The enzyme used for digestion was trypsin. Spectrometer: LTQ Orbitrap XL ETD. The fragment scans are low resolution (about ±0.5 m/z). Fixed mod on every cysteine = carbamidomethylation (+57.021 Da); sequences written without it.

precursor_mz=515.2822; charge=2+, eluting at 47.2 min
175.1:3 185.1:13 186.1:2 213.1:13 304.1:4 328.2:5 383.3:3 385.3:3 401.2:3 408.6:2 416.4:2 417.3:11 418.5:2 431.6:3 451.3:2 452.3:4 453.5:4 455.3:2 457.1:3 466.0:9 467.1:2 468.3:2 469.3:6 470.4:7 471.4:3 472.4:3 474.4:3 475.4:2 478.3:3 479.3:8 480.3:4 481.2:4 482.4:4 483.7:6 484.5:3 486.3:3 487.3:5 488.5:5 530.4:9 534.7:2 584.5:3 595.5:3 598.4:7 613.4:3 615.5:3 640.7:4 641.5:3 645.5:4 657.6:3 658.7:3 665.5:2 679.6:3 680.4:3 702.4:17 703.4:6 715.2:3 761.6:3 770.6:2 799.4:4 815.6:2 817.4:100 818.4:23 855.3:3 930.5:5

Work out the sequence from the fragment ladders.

Given a precursor m/z of 515.2822 and a charge of 2+, the neutral mass equals 1028.550 Da.

y series, C-terminal residue first, counted from water plus a proton (19.018):
y1 175.1: +156.1 = R
y2 304.1: +129.0 = E
y3 417.3: +113.2 = L/I
y4 530.4: +113.1 = L/I
y5 645.5: +115.1 = D
y6 702.4: +56.9 = G
y7 817.4: +115.0 = D
y8 930.5: +113.1 = L/I
MH+ - last y ion: 99.1 = V

For the b series, read from the N-terminus and start from a proton (1.007):
b2 213.1: +212.1 = possibly D + P, or L/I + V
b3 328.2: +115.1 = D
b4 385.3: +57.1 = G
b6 613.4: +228.1 = possibly D + L/I, or E + V, or M + P, or N + N
Gap between the last b ion and the whole peptide (MH+, less water): 398.1 = an unresolved gap

The peptide VLDGDILER is the match, with a theoretical mass of 1028.550 Da. Note that the steps do not separate L from I.

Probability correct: 99%
What each peak is: 817.4 y7, 818.4 y7 iso1, 702.4 y6, 213.1 b2, 185.1 a2, 417.3 y3, 466.0 y8++, 530.4 y4, 703.4 y6 iso1, 328.2 b3, 930.5 y8, 645.5 y5, 799.4 y7-H2O, 304.1 y2, 175.1 y1, 385.3 b4, 613.4 b6, 418.5 y3 iso1